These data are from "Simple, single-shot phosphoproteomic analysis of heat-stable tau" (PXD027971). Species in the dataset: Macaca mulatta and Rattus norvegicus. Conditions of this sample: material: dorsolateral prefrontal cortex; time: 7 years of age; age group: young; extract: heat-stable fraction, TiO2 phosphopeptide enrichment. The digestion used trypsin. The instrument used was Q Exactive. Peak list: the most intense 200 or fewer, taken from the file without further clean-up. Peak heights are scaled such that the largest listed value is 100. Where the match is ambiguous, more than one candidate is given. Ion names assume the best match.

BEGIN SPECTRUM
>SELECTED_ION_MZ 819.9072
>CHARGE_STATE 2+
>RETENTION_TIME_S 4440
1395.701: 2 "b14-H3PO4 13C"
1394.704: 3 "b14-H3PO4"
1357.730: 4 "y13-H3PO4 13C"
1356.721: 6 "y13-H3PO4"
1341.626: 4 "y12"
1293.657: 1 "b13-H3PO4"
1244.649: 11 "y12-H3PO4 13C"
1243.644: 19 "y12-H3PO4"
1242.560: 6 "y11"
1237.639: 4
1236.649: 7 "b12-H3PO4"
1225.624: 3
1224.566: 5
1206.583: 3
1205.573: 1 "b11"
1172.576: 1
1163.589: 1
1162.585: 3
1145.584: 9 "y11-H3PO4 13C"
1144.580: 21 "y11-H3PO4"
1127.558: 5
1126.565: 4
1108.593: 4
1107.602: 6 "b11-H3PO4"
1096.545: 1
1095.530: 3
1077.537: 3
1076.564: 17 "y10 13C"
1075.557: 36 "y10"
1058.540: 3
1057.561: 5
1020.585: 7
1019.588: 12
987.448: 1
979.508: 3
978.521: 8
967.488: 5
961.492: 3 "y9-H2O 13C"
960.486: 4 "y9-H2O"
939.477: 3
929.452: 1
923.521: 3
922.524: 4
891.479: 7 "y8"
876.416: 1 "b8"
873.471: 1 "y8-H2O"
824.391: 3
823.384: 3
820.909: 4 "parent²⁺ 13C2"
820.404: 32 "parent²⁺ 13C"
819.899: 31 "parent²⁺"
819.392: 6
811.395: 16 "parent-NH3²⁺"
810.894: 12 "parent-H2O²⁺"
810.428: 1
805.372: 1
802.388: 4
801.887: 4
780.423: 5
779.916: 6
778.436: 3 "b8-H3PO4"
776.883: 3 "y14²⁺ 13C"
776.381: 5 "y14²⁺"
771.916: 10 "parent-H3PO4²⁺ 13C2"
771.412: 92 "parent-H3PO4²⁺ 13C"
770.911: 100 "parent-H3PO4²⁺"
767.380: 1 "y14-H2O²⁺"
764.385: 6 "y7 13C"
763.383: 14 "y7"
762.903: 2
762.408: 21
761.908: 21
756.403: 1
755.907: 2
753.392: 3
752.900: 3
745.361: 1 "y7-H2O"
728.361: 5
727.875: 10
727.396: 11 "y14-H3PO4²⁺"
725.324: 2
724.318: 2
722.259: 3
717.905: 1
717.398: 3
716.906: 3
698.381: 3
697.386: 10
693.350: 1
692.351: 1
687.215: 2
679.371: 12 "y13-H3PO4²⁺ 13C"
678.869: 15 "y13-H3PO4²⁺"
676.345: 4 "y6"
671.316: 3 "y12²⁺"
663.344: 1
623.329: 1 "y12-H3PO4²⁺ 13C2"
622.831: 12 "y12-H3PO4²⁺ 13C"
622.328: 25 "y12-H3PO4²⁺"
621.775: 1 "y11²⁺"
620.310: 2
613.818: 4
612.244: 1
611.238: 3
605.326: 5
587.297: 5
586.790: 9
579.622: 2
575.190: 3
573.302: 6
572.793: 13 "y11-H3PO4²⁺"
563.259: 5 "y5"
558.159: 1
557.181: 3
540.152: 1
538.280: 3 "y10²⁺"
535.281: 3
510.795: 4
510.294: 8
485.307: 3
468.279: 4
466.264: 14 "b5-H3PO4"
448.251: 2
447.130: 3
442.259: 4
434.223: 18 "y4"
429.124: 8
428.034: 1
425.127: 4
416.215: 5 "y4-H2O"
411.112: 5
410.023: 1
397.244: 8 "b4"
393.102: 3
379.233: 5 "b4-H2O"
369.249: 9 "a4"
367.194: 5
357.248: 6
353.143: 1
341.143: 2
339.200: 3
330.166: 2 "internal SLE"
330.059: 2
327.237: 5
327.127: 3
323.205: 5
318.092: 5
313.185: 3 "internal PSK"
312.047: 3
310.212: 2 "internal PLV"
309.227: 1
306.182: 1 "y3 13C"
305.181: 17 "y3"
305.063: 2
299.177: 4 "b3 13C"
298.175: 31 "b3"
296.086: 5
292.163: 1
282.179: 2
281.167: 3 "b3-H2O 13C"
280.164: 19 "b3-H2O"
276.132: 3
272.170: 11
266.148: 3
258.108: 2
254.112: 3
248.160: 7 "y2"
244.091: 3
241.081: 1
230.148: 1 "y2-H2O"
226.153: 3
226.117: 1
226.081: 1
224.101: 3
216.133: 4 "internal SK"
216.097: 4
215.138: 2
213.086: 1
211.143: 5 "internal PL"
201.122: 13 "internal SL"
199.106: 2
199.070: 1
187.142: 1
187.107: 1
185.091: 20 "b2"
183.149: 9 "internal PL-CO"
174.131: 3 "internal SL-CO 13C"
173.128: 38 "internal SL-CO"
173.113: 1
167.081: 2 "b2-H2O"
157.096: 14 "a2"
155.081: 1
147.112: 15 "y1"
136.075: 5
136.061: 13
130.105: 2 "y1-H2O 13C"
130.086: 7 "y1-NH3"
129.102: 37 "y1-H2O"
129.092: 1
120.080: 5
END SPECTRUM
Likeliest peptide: SPLVS(ph)PSKSLEEGTK (prob. 0.99)
Formula: C67H116N17O28P; Calculated monoisotopic mass: 1637.7913 Da; Precursor mass error: +5.2 ppm; Backbone bonds with an ion: 13 of 14; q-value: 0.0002; Source protein: Adducin 2 (ADD2, F7CGX1); Position in protein: 613-627; Taxon: Macaca mulatta; Neutral mass: 1637.800 Da; Residues the ladder does not order: P6-S7